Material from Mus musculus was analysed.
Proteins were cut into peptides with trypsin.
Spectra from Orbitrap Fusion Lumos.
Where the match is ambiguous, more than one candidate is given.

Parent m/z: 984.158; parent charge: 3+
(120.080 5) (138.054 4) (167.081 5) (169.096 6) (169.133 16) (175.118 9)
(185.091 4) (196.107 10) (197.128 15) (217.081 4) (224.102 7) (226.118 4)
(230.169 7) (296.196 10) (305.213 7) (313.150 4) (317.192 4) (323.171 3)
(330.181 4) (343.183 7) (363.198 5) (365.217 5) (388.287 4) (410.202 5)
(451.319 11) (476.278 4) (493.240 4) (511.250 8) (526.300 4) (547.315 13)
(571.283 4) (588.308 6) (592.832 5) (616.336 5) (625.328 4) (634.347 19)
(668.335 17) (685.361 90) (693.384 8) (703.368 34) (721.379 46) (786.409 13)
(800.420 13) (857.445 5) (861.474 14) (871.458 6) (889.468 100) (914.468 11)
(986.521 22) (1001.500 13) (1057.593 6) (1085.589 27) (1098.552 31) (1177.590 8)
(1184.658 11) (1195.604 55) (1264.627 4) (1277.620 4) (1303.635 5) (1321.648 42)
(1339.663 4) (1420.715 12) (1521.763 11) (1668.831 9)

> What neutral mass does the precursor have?
(m/z − 1.00728) × 3 = 2949.452 Da.

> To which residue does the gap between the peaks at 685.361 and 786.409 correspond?
The gap comes to 101.048. The residue that fits is threonine (T), residue mass 101.048.

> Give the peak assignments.
175.118 is y1 +R; 363.198 is y3 +ST; 588.308 is y5 +PQ; 685.361 is y6 +P; 343.183 is y6(2+); 786.409 is y7 +T; 857.445 is y8 +A; 914.468 is y9 +G; 1001.500 is y10 +S; 1098.552 is y11 +P; 1195.604 is y12 +P; 476.278 is b3 +(+304.21)-GGG; 547.315 is b4 +A; 634.347 is b5 +S; 721.379 is b6 +S; 889.468 is b8 +PA; 986.521 is b9 +P; 1085.589 is b10 +V; 1184.658 is b11 +V; 571.283 is y5-NH3; 668.335 is y6-NH3; 1177.590 is y12-H2O; 1264.627 is y13-H3PO4; 1321.648 is y14-H3PO4; 1420.715 is y15-H3PO4; 1521.763 is y16-H3PO4; 1668.831 is y17-H3PO4; 616.336 is b5-H2O; 703.368 is b6-H2O; 800.420 is b7-H2O; 871.458 is b8-H2O; 693.384 is a6; 861.474 is a8; 1057.593 is a10; 167.081 is internal SP-H2O; 169.096 is internal PA; 169.133 is internal PV-CO; 185.091 is internal SP; 197.128 is internal PV; 226.118 is internal PQ; 296.196 is internal PVV; 313.150 is internal PQS; 323.171 is internal PPQ; 365.217 is internal PAPV; 410.202 is internal PPQS; 511.250 is internal PPQST; 120.080 is Imm-F; 305.213 is cleaved tag

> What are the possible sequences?
(+304.21)-GGGASSPAPVVFTVGS(+79.97)PPSGATPPQSTR
Confidence: secure, 99%

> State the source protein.
Serine/threonine-protein kinase ULK1 (Ulk1, O70405), residues 742 to 769.

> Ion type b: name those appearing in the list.
b3, b4, b5, b6, b8, b9, b10 and b11.

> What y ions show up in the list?
y1, y3, y5, y6, y7, y8, y9, y10, y11 and y12.